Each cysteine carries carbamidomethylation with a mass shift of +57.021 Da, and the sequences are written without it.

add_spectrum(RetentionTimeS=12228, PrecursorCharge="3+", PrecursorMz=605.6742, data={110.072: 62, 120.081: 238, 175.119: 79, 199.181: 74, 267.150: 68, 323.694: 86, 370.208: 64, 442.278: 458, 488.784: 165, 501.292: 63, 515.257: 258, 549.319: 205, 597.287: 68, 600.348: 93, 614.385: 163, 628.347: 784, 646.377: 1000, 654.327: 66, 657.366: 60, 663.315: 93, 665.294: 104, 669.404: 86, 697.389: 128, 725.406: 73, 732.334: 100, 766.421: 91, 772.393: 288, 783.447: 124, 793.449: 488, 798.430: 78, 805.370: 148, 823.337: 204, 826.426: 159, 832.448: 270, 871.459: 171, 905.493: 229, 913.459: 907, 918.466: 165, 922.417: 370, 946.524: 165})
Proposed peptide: TYLHLPPTVFPSTLTK [90%]
Mods: none; Elemental formula: C87H135N19O23; Calculated monoisotopic mass: 1813.9978 Da; Share of listed intensity explained: 41%; Taxon: Toxoplasma gondii; Residues whose order the peaks leave open: T1-H4, P7-V9, S12-K16
Matched peaks:
* 646.377 = y6
* 628.347 = b5
* 793.449 = y7
* 515.257 = b4
* 120.081 = immonium F
* 905.493 = b8-H2O
* 549.319 = y5
* 600.348 = a5
* 323.694 = y6(2+)
* 725.406 = b6
* 110.072 = immonium H

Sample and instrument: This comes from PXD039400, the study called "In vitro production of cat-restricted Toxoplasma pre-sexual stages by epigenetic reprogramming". Organisms in this study: Homo sapiens and Toxoplasma gondii RH. Recorded for this sample: strain: RH AP2XII-1 mAID / AP2XI-2 mAID; material: infected human foreskin fibroblast cells; genotype: AP2XII-1 and AP2XI-2 conditional double knockdown (auxin-inducible degron); treatment: indole-3-acetic acid (AP2 depletion); time: 48 h; medium: DMEM with 10% fetal bovine serum. Protease for the digest: trypsin. Measured on Q Exactive HF.